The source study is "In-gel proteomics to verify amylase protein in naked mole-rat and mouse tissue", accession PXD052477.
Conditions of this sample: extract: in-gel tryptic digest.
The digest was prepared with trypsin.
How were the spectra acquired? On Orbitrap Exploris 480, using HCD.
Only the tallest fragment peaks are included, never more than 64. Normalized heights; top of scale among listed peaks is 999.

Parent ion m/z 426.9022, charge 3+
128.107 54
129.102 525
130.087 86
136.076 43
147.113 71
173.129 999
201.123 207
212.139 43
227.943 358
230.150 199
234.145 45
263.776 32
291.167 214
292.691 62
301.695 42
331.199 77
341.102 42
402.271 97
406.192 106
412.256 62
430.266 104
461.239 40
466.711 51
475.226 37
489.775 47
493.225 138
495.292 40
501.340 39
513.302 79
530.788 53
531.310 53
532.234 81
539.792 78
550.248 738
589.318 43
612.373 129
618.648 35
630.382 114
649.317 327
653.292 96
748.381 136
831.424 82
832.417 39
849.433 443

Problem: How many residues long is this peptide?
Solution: Length: 13 residues.

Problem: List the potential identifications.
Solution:
- TVTKTVVGSDGSK	secure

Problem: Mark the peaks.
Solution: 129.102 y1-H2O; 130.087 y1-NH3; 147.113 y1; 173.129 a2; 201.123 b2; 212.139 internal-TK-H2O; 230.150 internal-TK; 234.145 y2; 291.167 y3; 331.199 internal-TKT; 402.271 a4; 406.192 y4; 412.256 b4-H2O; 430.266 b4; 493.225 y5; 513.302 b5-H2O; 530.788 y11-H2O(2+); 531.310 b5; 532.234 y6-H2O; 539.792 y11(2+); 550.248 y6; 589.318 y12(2+); 612.373 b6-H2O; 630.382 b6; 649.317 y7; 748.381 y8; 831.424 y9-H2O; 849.433 y9

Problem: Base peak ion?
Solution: Ion: a2. m/z: 173.129. Corresponds to the first 2 residues (TV), charge 1+, minus CO.

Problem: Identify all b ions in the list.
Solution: b2, b4, b5 and b6.